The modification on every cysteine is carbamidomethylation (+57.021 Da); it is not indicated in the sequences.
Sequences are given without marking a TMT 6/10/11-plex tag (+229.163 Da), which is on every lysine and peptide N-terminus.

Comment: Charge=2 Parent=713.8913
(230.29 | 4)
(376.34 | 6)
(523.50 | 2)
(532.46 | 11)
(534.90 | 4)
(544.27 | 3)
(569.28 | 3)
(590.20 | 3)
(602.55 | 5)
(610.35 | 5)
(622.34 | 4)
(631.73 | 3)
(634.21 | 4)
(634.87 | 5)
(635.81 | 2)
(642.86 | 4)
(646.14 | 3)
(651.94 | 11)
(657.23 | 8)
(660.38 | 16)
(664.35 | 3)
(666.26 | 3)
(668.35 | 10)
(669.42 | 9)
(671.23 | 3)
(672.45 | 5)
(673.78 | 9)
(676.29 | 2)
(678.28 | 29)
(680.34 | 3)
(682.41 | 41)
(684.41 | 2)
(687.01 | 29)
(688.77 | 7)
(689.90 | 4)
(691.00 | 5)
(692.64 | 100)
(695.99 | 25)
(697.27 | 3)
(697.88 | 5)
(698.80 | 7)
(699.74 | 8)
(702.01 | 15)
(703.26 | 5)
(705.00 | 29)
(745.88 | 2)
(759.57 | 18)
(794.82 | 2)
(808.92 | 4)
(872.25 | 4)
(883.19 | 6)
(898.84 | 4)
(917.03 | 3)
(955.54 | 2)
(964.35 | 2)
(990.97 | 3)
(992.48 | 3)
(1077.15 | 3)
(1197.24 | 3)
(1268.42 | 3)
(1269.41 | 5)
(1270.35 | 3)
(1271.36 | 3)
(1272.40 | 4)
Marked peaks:
mz,ion
376.34,y(1) +K
610.35,y(3) +FS
544.27,b(3) +GQE
964.35,b(6) +CIF
676.29,a(4)
705.00,precursor-H2O^2
Peptide: GQECIFSK (confidence 55%)
Neutral mass: 1425.768 Da

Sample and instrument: Sample from Homo sapiens. Sample conditions: run type: fraction series; material: hiPSC-derived pancreatic endocrine cells and adult pancreatic islets (mixed in TMT pool); extract: basic pH reversed-phase peptide fraction. Peptides were generated by digestion with trypsin. Acquisition: CID on Orbitrap Fusion. Fragment m/z values are accurate only to about 0.5.